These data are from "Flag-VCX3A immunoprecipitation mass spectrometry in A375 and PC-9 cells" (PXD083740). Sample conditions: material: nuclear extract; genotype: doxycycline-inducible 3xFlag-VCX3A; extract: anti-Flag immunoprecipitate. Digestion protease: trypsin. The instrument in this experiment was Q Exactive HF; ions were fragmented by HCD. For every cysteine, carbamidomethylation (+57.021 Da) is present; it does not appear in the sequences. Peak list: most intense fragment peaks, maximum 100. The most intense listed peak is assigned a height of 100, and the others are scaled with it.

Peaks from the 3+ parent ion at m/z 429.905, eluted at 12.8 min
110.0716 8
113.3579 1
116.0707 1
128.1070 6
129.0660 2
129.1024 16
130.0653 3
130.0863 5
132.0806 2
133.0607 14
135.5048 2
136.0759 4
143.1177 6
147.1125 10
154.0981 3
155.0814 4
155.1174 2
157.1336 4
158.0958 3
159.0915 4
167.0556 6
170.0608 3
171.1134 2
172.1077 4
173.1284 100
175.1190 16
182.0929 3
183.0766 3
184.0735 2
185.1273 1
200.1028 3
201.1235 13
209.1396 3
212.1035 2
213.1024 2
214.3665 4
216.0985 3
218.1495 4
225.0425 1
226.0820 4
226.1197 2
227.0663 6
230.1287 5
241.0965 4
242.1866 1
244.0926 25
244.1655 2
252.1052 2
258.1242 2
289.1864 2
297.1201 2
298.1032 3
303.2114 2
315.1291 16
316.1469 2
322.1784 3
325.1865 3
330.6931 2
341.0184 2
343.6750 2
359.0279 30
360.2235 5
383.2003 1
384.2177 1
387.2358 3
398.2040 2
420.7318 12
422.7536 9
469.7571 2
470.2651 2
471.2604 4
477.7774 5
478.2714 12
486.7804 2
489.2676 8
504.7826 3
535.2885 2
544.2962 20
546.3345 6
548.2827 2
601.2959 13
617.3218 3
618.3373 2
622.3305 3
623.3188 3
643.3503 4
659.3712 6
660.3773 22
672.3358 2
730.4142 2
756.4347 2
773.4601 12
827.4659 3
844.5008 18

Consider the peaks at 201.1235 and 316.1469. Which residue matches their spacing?
The distance between the peaks is 115.0234, which fits the residue mass of aspartate (D), 115.0269.

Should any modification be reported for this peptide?
No modification to report.

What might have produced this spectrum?
SLDQAINDKKR
Probability correct: 99%
Other contenders: none close

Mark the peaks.
y_1 +R 175.1190 | y_2 +K 303.2114 | y_4 +DK 546.3345 | y_5 +N 660.3773 | y_5²⁺ 330.6931 | y_6 +I 773.4601 | y_6²⁺ 387.2358 | y_7 +A 844.5008 | y_7²⁺ 422.7536 | y_8²⁺ +Q 486.7804 | y_9²⁺ +D 544.2962 | b_2 +SL 201.1235 | b_3 +D 316.1469 | y_5-NH3 643.3503 | y_5-NH3²⁺ 322.1784 | y_6-NH3 756.4347 | y_7-NH3 827.4659 | y_8-H2O²⁺ 477.7774 | y_8-NH3²⁺ 478.2714 | y_9-H2O²⁺ 535.2885 | a_2 173.1284 | int(AI-CO) 157.1336 | int(QA-CO) 172.1077 | int(AI) 185.1273 | int(QA) 200.1028 | int(DQ-CO) 216.0985 | int(DQ) 244.0926 | int(DQA) 315.1291

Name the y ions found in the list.
y1, y2, y4, y5, y6, y7, y8 and y9.

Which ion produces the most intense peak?
The ion at m/z 173.1284 is a_2, corresponding to the first 2 residues (SL), charge 1+, minus CO.

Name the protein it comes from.
Structural maintenance of chromosomes protein 3 (SMC3, Q9UQE7), residues 401 to 411.

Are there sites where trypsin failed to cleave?
2, namely after K9 and K10.